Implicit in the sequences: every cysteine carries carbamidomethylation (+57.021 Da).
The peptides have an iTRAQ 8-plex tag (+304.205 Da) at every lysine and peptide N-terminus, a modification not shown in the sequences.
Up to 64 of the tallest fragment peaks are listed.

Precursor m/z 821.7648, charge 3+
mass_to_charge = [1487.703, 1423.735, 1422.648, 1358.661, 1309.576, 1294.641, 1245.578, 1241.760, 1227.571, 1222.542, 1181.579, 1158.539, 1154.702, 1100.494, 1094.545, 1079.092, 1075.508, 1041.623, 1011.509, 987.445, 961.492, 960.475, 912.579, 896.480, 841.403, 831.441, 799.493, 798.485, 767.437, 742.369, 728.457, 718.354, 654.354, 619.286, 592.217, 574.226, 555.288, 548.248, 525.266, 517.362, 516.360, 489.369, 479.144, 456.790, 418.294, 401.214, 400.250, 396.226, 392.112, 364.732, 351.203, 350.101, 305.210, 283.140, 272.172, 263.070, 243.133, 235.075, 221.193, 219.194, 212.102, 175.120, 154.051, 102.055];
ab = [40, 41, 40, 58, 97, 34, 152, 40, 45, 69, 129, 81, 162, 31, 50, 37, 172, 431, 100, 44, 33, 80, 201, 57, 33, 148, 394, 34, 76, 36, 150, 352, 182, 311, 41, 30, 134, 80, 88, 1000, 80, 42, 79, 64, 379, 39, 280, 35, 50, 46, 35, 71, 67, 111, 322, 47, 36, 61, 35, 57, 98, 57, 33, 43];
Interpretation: LVPNALELSM(+15.99)DEIVAM(+15.99)EPR
Probability: 99%
Alternative assignments: none found
Modifications: oxidation on M10 and oxidation on M16; Calculated monoisotopic mass: 2462.2704 Da; Precursor mass error: +0.9 ppm; Explained intensity: 83%; Cleavages seen: 17 of 18; From protein: Nitrate reductase (Q5EZ46); Position in protein: 152-170; Taxon: Phaeodactylum tricornutum; Residues whose order the peaks leave open: P3-N4
Peak labels: 102.055 is imm. E, 175.120 is y1, 212.102 is internal PN, 235.075 is internal SM(+15.99), 243.133 is internal LE, 263.070 is internal M(+15.99)D, 272.172 is y2, 283.140 is internal PNA, 305.210 is cleaved tag, 350.101 is internal SM(+15.99)D, 392.112 is internal M(+15.99)DE, 396.226 is internal PNAL, 401.214 is y3, 418.294 is b1, 479.144 is internal SM(+15.99)DE, 489.369 is a2, 517.362 is b2, 525.266 is internal PNALE, 548.248 is y4, 555.288 is y5-CH4SO, 619.286 is y5, 654.354 is y6-CH4SO, 718.354 is y6, 728.457 is b4, 767.437 is y7-CH4SO, 799.493 is b5, 831.441 is y7, 896.480 is y8-CH4SO, 912.579 is b6, 960.475 is y8, 1011.509 is y9-CH4SO, 1041.623 is b7, 1075.508 is y9, 1154.702 is b8, 1158.539 is y10-CH4SO, 1222.542 is y10, 1241.760 is b9, 1245.578 is y11-CH4SO, 1309.576 is y11, 1358.661 is y12-CH4SO, 1422.648 is y12, 1487.703 is y13-CH4SO

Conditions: The biological source of the sample is Phaeodactylum tricornutum. The sample: material: cells. Digestion enzyme: trypsin. What were the spectra measured on? LTQ Orbitrap Velos.